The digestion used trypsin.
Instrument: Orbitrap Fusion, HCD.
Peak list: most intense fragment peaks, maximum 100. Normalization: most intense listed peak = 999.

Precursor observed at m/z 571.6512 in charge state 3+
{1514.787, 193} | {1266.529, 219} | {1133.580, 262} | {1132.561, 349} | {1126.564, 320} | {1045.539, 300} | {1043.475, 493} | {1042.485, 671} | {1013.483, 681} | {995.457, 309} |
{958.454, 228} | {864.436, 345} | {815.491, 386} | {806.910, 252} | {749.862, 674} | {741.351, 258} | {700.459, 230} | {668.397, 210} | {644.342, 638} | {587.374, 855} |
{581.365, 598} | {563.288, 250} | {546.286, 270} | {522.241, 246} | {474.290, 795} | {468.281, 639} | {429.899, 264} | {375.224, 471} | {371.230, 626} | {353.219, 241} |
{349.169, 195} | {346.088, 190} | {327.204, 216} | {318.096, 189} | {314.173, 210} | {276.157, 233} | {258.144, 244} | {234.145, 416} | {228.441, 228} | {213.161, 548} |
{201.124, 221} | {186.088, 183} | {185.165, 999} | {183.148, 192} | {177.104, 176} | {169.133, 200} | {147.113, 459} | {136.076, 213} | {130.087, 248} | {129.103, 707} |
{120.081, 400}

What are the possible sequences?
{"KLEPISN(deam)DDLLVVEK": "strong, 95%"}

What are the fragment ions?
{"y1 +K": 147.113, "y2 +E": 276.157, "y3 +V": 375.224, "y4 +V": 474.290, "y5 +L": 587.374, "y6 +L": 700.459, "y7 +D": 815.491, "y9 +N(deam)D": 1045.539, "b3 +KLE": 371.230, "b4 +P": 468.281, "b5 +I": 581.365, "b6 +S": 668.397, "b9 +N(deam)DD": 1013.483, "b10 +L": 1126.564, "y1-H2O": 129.103, "y1-NH3": 130.087, "y2-H2O": 258.144, "b3-H2O": 353.219, "b9-H2O": 995.457, "int LV-CO": 185.165, "int IS": 201.124, "int LV": 213.161, "int SN(deam)D": 318.096, "int N(deam)DD": 346.088}

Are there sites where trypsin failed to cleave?
1, after K1.

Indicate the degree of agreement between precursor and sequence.
Theoretical m/z 571.6487; mass error +4.3 ppm.